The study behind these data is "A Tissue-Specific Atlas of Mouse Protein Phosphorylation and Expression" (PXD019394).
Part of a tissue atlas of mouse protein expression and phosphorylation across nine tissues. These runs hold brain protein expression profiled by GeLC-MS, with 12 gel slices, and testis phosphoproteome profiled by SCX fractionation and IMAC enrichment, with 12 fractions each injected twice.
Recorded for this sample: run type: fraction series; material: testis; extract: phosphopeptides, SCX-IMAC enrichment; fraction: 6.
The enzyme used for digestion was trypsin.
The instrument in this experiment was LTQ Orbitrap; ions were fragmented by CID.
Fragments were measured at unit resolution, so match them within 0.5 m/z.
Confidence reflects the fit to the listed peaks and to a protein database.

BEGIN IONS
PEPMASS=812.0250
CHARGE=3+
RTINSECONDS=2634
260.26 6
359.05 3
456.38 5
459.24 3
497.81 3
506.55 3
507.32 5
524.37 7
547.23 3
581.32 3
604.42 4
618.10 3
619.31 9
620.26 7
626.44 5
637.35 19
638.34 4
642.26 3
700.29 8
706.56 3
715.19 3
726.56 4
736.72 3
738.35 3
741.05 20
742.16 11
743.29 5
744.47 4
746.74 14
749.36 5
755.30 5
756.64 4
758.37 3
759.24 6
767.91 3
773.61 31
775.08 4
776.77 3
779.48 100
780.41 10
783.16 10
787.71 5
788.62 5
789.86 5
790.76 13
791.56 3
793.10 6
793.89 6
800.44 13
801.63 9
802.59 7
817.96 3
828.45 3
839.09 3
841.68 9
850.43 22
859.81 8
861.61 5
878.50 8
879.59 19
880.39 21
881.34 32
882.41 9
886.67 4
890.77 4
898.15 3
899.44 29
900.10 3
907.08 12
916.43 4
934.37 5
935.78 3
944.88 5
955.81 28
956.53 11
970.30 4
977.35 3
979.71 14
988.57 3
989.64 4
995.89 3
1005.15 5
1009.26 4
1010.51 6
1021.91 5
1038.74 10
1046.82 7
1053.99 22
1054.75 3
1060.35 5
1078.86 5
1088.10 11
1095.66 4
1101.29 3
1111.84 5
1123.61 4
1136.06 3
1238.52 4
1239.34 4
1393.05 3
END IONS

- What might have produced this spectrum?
  AKQPVIGDQNS[Phospho]DS[Phospho]DEM[Oxidation]LAVLK
Match confidence: confident
Next best: none found

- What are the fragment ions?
  779.48: parent-H3PO4+++; 899.44: y15++; 955.81: y16++; 850.43: y15-H3PO4++; 1053.99: y18++; 637.35: b6; 907.08: y16-H3PO4++; 1088.10: b19++; 1038.74: b18++; 619.31: b6-H2O; 700.29: y12-H3PO4++; 524.37: b5; 260.26: y2; 759.24: b14-H3PO4++; 934.37: y8; 749.36: y12++; 507.32: b5-NH3; 1095.66: b20-H3PO4++; 638.34: b6 iso1; 989.64: b18-H3PO4++

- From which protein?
  Transcriptional regulator ATRX (Atrx, Q61687), residues 707 to 727.

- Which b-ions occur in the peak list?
  b5, b6, b18 and b19.

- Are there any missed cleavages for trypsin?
  1, after K2.